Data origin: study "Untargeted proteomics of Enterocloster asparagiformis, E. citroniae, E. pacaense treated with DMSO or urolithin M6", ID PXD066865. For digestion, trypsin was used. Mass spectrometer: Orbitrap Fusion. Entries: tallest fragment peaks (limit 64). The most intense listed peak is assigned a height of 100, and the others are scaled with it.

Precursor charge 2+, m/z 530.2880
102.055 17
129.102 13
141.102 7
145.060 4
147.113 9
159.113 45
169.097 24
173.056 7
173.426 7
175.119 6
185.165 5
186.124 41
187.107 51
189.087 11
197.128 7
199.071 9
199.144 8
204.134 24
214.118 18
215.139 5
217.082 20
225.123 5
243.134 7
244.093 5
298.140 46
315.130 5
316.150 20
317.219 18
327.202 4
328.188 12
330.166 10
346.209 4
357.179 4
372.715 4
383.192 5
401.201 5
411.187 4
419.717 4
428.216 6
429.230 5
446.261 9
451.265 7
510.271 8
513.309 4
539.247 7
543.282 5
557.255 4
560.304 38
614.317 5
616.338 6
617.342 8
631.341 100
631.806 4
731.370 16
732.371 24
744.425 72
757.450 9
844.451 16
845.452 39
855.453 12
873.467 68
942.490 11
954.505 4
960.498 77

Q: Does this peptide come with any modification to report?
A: No modifications to list.

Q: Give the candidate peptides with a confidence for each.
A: VSELANELGK
Confidence in the match: near certain
Other contenders: none

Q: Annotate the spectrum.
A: 147.113 is y1 | 204.134 is y2 | 317.219 is y3 | 446.261 is y4 | 560.304 is y5 | 631.341 is y6 | 744.425 is y7 | 372.715 is y7^2 | 873.467 is y8 | 960.498 is y9 | 187.107 is b2 | 316.150 is b3 | 429.230 is b4 | 614.317 is b6 | 129.102 is y1-H2O | 186.124 is y2-H2O | 543.282 is y5-NH3 | 855.453 is y8-H2O | 942.490 is y9-H2O | 169.097 is b2-H2O | 298.140 is b3-H2O | 159.113 is a2 | 189.087 is SE-CO internal | 199.071 is SE-H2O internal | 215.139 is EL-CO internal | 217.082 is SE internal | 225.123 is EL-H2O internal | 243.134 is EL internal | 244.093 is NE internal | 315.130 is ANE internal | 330.166 is SEL internal | 357.179 is NEL internal | 401.201 is SELA internal | 428.216 is ELAN internal | 102.055 is immonium E

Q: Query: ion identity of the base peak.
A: The annotation at m/z 631.341 is y6, which stands for the last 6 residues (ANELGK), charge 1+.

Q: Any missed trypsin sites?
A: None were missed.